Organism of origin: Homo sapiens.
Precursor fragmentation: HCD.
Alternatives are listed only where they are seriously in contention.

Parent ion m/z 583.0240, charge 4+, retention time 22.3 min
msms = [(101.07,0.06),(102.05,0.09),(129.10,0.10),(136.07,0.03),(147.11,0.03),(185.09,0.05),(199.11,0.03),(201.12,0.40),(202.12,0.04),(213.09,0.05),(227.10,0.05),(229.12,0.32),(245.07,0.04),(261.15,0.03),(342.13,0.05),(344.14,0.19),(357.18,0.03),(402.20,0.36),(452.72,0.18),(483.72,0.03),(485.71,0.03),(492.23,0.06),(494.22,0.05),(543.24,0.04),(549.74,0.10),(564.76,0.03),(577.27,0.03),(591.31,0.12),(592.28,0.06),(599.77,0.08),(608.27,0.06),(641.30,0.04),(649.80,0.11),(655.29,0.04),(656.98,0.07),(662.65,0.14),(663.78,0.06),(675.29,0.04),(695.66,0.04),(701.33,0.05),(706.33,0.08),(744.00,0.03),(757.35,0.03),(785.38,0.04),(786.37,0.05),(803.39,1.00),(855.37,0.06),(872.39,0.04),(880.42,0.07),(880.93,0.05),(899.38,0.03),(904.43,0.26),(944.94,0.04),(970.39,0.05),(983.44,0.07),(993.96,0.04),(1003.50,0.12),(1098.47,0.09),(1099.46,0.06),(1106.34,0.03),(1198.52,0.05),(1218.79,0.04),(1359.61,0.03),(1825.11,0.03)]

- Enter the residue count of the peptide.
  Residues: 21.

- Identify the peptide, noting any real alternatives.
  1. VEDPEGNKEEAQVTPDSDKNK: almost certain, 99%

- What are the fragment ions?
  147.11 y1 | 261.15 y2 | 591.31 y5 | 706.33 y6 | 803.39 y7 | 402.20 y7++ | 904.43 y8 | 452.72 y8++ | 1003.50 y9 | 880.42 y16++ | 944.94 y17++ | 662.65 y18+++ | 744.00 y20+++ | 229.12 b2 | 344.14 b3 | 1198.52 b11 | 599.77 b11++ | 663.78 b12++ | 129.10 y1-H2O | 785.38 y7-H2O | 786.37 y7-NH3 | 201.12 a2 | 185.09 int(DP-CO) | 199.11 int(TP) | 213.09 int(DP) | 227.10 int(PE) | 245.07 int(ED) | 342.13 int(EDP) | 101.07 imm(Q) | 102.05 imm(E) | 202.12 a2 M+1

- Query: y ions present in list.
  y1, y2, y5, y6, y7, y8, y9, y16, y17, y18 and y20.

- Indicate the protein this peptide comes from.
  Filamin-B (FLNB, O75369), residues 293 to 313.

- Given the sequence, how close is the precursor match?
  The m/z should be 583.0252 in theory, so the error is -2.1 ppm.